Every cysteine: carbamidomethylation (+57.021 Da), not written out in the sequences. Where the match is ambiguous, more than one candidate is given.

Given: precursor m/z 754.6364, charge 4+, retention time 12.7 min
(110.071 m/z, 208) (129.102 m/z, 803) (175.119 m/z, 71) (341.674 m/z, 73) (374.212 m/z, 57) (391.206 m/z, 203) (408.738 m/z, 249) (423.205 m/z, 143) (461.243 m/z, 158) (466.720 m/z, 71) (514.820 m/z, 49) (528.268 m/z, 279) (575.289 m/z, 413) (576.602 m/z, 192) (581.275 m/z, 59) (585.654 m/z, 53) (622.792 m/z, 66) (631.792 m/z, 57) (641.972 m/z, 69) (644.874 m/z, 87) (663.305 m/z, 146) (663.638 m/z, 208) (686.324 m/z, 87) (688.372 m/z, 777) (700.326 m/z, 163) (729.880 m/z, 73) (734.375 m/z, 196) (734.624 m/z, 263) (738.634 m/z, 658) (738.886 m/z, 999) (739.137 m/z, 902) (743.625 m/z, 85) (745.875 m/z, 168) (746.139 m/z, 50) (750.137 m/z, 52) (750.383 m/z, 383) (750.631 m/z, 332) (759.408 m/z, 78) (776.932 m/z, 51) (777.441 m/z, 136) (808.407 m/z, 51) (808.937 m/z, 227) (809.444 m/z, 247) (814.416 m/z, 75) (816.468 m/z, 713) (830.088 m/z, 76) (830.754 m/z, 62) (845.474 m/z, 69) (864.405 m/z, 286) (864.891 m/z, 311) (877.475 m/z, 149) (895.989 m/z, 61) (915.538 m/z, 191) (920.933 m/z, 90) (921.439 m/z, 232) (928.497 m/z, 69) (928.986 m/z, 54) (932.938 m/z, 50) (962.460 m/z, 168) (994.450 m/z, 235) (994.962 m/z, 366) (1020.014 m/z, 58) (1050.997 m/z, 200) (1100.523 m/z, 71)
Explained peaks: 110.07 (Imm-H); 175.12 (y_1); 341.67 (b_6++); 374.21 (y_3); 391.21 (b_3); 408.74 (y_7++); 423.21 (b_7++); 461.24 (y_4); 466.72 (b_8++); 514.82 (y_9++); 528.27 (b_4); 575.29 (y_5); 576.60 (b_15+++); 581.28 (b_10++); 622.79 (b_11-H2O++); 631.79 (b_11++); 644.87 (y_11++); 663.31 (b_17+++); 663.64 (b_17+++ isotope); 688.37 (y_6); 700.33 (b_12++); 738.63 (precursor-CH4SO++++); 738.89 (precursor-CH4SO++++ isotope); 739.14 (precursor-CH4SO++++ 2nd isotope); 750.14 (precursor-H2O++++); 750.38 (precursor-NH3++++); 750.63 (precursor-NH3++++ isotope); 759.41 (y_13++); 808.94 (y_14++); 809.44 (y_14++ isotope); 814.42 (b_21+++); 816.47 (y_7); 830.09 (y_22+++); 845.47 (y_15-CH4SO++); 864.41 (b_15++); 877.48 (y_15++); 915.54 (y_8); 920.93 (b_16++); 994.45 (b_17++); 1051.00 (b_18++); 1100.52 (b_19++)
Possible peptides:
* SFRHPGYSTQTHVNDLM[Oxidation]LVKLNSQAR: very strong
Modifications: oxidation on M17; Chemical formula: C130H207N41O40S; Theoretical neutral mass: 3014.5145 Da; Share of listed intensity explained: 74%; Measured neutral mass: 3014.516 Da

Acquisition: The material is from Homo sapiens. enzyme=trypsin. Peptide fragmentation: HCD.